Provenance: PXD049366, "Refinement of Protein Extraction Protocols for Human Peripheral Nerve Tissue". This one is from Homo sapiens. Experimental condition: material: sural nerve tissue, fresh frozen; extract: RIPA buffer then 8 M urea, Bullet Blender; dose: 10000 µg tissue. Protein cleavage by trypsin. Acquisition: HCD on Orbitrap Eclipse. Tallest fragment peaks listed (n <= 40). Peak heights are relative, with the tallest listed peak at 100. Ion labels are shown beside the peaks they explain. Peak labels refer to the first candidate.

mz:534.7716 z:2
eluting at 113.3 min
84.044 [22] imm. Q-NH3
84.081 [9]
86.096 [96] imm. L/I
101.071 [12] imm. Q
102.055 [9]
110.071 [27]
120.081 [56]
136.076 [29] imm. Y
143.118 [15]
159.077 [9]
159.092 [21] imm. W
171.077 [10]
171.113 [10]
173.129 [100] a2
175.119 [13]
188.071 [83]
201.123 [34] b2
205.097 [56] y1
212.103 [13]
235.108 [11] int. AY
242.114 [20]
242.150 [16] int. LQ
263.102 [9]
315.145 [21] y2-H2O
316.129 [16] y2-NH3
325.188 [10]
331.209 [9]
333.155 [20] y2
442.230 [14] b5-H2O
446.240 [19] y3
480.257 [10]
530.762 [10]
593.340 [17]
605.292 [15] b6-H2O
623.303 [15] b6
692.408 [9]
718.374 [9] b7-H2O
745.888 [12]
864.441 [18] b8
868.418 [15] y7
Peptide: SISTAYLQW [98%]
PTMs: none | Error: -0.1 ppm | Matched intensity: 61% | Bonds covered: 4 of 8 | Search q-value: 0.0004 | Neutral mass: 1067.529 Da | Termini: one end was not made by the enzyme